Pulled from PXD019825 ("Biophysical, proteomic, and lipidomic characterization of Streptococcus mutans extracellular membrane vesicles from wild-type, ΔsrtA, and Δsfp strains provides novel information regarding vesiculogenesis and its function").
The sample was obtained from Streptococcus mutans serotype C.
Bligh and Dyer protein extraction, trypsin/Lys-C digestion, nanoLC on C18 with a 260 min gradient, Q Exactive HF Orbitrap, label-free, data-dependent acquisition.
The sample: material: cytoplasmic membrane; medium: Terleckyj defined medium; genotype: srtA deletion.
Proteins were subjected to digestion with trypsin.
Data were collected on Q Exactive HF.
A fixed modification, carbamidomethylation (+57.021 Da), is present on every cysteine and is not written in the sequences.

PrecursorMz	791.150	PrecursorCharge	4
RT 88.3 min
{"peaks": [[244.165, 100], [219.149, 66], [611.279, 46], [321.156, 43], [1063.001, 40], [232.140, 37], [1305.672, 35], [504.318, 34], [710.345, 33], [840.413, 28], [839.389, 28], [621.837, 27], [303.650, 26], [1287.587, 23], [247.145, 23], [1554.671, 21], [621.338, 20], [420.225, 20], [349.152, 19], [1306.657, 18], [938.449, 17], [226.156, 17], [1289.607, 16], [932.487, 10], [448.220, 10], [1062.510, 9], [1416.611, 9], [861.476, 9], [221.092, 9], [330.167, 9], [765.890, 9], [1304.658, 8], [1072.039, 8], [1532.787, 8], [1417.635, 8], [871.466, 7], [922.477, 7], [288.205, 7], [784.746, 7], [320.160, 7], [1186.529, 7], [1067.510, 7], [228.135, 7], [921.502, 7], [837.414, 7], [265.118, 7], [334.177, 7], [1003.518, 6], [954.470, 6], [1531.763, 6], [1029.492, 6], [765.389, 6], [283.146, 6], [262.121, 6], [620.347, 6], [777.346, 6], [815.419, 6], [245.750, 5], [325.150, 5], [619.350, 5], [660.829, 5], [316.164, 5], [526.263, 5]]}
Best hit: GAGYVLKDQATNTYFNISDNKEIN(deam)FLPK [strong]
Modified residues: deamidation on N24
Molecular formula: C143H217N35O46
Monoisotopic mass: 3160.5717 Da
Bonds covered: 10 of 27
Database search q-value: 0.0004
Order taken from the database: G1-Y4, L6-Q9, T11-F15, N16-I17, S18-K21, E22-I23, F25-L26, P27-K28
Annotation: 244.165 (y2), 321.156 (a4), 1305.672 (y11), 504.318 (y4), 420.225 (a5), 349.152 (b4), 226.156 (y2-H2O), 932.487 (b9), 448.220 (b5), 861.476 (y7), 1532.787 (y13), 320.160 (int. GYV), 1003.518 (b10), 619.350 (y5)